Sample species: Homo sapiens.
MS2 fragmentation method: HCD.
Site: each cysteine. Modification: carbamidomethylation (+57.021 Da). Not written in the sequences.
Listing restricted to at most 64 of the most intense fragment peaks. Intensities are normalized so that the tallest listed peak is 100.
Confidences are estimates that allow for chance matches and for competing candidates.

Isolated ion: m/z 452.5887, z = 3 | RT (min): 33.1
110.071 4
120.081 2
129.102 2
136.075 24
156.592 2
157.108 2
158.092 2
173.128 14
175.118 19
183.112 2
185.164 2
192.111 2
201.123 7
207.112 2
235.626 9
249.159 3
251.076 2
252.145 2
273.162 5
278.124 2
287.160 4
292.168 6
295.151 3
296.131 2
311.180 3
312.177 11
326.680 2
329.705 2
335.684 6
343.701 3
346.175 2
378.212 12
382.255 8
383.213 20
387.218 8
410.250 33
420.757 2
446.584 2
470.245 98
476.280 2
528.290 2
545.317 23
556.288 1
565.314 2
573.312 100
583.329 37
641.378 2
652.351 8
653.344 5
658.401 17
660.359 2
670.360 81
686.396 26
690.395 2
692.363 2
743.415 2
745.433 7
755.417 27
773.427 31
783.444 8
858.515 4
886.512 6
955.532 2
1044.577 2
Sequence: RPGVYISLSAHR
Confidence in the match: very strong, 99%
Matched intensity: 94%
Bonds covered: 9 of 11
Taxon: Homo sapiens
Precursor neutral mass: 1354.744 Da
Stretches of unproven order: R1-G3
Peak assignments:
110.071 4 imm H
120.081 2 unknown
129.102 2 unknown
136.075 24 imm Y
156.592 2 y2 2+
157.108 2 y1-H2O
158.092 2 y1-NH3
173.128 14 internal-IS-CO
175.118 19 y1
183.112 2 internal-IS-H2O
185.164 2 unknown
192.111 2 y3 2+
201.123 7 internal-IS
207.112 2 unknown
235.626 9 y4 2+
249.159 3 unknown
251.076 2 unknown
252.145 2 unknown
273.162 5 unknown
278.124 2 unknown
287.160 4 b5 2+
292.168 6 y5 2+
295.151 3 y2-NH3
296.131 2 unknown
311.180 3 b3
312.177 11 y2
326.680 2 y6-H2O 2+
329.705 2 unknown
335.684 6 y6 2+
343.701 3 b6 2+
346.175 2 unknown
378.212 12 b7-H2O 2+
382.255 8 a4
383.213 20 y3
387.218 8 b7 2+
410.250 33 b4
420.757 2 unknown
446.584 2 parent-H2O 3+
470.245 98 y4
476.280 2 unknown
528.290 2 unknown
545.317 23 a5
556.288 1 b5-NH3
565.314 2 y5-H2O
573.312 100 b5
583.329 37 y5
641.378 2 unknown
652.351 8 y6-H2O
653.344 5 unknown
658.401 17 a6
660.359 2 unknown
670.360 81 y6
686.396 26 b6
690.395 2 unknown
692.363 2 unknown
743.415 2 unknown
745.433 7 a7
755.417 27 b7-H2O
773.427 31 b7
783.444 8 y7
858.515 4 a8
886.512 6 b8
955.532 2 b9-H2O
1044.577 2 b10